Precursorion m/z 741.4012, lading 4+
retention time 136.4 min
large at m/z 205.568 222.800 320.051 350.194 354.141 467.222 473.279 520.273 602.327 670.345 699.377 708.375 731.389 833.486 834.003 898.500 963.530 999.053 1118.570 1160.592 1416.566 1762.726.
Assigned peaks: 473.279 is y4 | 602.327 is y5 +E | 699.377 is y6 +P | 350.194 is y6^2 | 708.375 is y20^3 | 354.141 is b3 +TDH | 467.222 is b4 +I
Candidate peptides:
#1 TDHILFIASGAFHLSKPSDLIPELQGR (60%)
Measured neutral mass: 2961.576 Da

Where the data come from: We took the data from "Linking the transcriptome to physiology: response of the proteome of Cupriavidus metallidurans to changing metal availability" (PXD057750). Origin (species): Cupriavidus metallidurans CH34. Recorded for this sample: medium: Tris-buffered mineral salt medium with sodium gluconate. The proteins underwent trypsin digestion. Data were collected with HCD fragmentation on Orbitrap Exploris 480.